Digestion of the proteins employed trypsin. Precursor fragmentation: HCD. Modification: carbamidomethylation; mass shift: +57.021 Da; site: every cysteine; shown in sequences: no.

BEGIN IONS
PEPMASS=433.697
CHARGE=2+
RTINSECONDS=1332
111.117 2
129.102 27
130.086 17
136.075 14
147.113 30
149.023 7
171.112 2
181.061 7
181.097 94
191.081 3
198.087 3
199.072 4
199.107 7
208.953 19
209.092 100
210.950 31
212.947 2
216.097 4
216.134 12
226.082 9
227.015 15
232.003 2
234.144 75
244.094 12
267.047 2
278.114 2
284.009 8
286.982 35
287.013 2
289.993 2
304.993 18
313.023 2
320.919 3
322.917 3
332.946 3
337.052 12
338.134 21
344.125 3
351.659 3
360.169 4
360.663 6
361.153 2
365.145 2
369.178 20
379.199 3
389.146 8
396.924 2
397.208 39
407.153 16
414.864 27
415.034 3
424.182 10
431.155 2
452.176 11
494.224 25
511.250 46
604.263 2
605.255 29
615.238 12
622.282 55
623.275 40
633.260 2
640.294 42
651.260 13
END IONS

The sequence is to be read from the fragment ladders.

The precursor m/z of 433.697 at charge 2+ translates to a neutral mass of 865.379 Da.

With water plus a proton (19.018) as the starting point, the y ladder from the C-terminus reads:
y1 147.113: +128.095 = K
y2 234.144: +87.031 = S
y3 397.208: +163.064 = Y
y4 511.250: +114.042 = N
y5 640.294: +129.044 = E
What remains between the final y ion and the whole peptide (MH+)? 226.09 = possibly E + P

These steps get as far as <226.09>ENYSK, leaving the gaps open.

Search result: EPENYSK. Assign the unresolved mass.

Gap 226.09 -> EP (226.095)
Whole peptide: calculated 865.382 Da, measured 865.379.

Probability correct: 99%
Ion assignments: 129.102 [y1-H2O]; 130.086 [y1-NH3]; 136.075 [Y immonium]; 147.113 [y1]; 199.107 [a2]; 209.092 [b2-H2O]; 216.097 [int(EN-CO)]; 216.134 [y2-H2O]; 226.082 [int(EN-H2O)]; 234.144 [y2]; 244.094 [int(EN)]; 278.114 [int(NY)]; 338.134 [b3-H2O]; 360.169 [y6-H2O++]; 360.663 [y6-NH3++]; 365.145 [int(NYS)]; 369.178 [y6++]; 379.199 [y3-H2O]; 389.146 [int(ENY-H2O)]; 397.208 [y3]; 407.153 [int(ENY)]; 452.176 [b4-H2O]; 494.224 [y4-NH3]; 511.250 [y4]; 615.238 [b5-H2O]; 622.282 [y5-H2O]; 640.294 [y5]